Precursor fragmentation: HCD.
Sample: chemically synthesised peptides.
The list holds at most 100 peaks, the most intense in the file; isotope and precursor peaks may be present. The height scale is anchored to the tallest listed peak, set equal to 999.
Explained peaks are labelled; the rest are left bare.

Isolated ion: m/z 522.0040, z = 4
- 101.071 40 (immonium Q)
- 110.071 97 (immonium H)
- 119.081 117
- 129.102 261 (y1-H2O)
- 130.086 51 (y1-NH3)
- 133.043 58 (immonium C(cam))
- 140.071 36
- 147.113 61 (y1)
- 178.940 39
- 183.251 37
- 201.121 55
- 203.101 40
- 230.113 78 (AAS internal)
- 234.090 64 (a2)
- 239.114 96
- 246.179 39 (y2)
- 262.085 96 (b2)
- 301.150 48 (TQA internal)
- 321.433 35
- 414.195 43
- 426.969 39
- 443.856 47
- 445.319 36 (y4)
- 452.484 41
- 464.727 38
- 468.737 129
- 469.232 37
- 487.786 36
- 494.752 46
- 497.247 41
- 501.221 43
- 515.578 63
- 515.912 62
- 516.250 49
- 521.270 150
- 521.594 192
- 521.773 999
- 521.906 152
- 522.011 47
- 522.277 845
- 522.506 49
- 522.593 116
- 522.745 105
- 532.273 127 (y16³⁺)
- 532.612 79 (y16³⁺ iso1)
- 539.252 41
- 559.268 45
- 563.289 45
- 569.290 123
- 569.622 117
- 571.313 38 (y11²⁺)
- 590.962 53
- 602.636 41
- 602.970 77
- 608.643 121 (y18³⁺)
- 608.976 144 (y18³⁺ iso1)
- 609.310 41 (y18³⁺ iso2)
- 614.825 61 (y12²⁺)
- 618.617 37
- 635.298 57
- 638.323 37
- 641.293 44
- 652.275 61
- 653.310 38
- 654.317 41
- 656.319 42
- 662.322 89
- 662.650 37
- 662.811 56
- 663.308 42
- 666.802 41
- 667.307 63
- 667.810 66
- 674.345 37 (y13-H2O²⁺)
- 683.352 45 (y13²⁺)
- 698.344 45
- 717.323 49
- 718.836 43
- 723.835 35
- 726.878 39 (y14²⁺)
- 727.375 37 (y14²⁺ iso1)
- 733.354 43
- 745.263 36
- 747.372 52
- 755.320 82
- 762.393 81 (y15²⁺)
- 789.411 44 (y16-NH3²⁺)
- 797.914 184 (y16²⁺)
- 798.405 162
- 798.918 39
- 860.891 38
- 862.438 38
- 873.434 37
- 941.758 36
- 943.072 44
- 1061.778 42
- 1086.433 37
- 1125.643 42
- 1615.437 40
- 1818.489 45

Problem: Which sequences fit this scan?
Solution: TC(cam)TQAASHSGMAATHQKAVK
Estimated probability: 99%

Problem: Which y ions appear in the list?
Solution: y1, y2, y4, y11, y12, y13, y14, y15, y16 and y18.

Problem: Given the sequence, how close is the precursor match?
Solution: Using the theoretical m/z of 522.0046, one obtains an error of -1.1 ppm.